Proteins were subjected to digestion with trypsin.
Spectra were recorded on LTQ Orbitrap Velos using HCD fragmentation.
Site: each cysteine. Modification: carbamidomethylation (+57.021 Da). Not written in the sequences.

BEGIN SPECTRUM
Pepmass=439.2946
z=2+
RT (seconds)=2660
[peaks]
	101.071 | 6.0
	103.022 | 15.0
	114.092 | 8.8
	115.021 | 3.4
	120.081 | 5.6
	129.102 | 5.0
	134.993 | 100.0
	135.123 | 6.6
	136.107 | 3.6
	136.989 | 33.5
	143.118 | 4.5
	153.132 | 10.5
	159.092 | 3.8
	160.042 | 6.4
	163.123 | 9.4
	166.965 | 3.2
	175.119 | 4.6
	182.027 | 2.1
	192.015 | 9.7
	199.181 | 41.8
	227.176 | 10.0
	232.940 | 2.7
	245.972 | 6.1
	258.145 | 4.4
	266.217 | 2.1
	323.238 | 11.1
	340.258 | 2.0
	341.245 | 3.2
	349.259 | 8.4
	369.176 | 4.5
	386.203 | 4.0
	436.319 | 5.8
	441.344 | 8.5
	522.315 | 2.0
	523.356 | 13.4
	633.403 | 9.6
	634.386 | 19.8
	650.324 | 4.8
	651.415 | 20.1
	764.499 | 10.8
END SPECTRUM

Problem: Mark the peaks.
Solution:
  153.13 y1+
  266.22 y2+
  323.24 y3+
  436.32 y4+
  523.36 y5+
  651.42 y6+
  764.50 y7+
  227.18 b2+
  135.12 y1-H2O+
  136.11 y1-NH3+
  633.40 y6-H2O+
  634.39 y6-NH3+
  199.18 a2+
  258.15 SLG internal
  386.20 QSLG internal
  101.07 Imm-Q

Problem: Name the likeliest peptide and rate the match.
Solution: LLQSLGLK[Label:13C(6)]
Assignment confidence: high, 99%

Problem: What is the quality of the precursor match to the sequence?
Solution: A theoretical m/z of 439.2943 puts the error at +0.8 ppm.

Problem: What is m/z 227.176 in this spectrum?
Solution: At m/z 227.176 the ion is b2+, which denotes the first 2 residues (LL), charge 1+.

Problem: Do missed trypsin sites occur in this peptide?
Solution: No missed sites.